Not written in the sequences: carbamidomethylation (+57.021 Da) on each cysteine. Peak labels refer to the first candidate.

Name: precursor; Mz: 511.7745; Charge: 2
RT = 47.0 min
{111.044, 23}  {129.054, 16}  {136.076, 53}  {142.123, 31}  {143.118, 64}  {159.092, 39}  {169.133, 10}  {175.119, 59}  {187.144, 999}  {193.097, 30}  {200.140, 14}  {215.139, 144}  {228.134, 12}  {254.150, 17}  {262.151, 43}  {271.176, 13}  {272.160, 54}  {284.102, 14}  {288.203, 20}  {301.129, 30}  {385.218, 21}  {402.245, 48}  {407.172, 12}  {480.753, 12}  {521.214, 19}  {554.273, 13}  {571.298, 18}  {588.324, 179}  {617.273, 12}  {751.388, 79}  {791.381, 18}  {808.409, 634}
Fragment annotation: 187.144 [a2] | 808.409 [y6] | 588.324 [y4] | 215.139 [b2] | 751.388 [y5] | 175.119 [y1] | 272.160 [b3] | 136.076 [immonium Y] | 402.245 [y3] | 159.092 [immonium W] | 301.129 [internal WN] | 385.218 [y3-NH3] | 288.203 [y2] | 521.214 [internal GYWN] | 791.381 [y6-NH3] | 571.298 [y4-NH3] | 254.150 [b3-H2O] | 200.140 [internal NI-CO] | 271.176 [y2-NH3] | 228.134 [internal NI] | 407.172 [internal GYW]
Proposed peptide: TLGYWNIR
Est. probability: 99%
Precursor error: -0.1 ppm
Bonds covered: 6 of 7
From protein: Glutathione S-transferase Mu 2 (GSTM2, P28161)
Position in protein: 4-11
Species: Homo sapiens

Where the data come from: Source organism: Homo sapiens. The spectra were recorded with HCD fragmentation.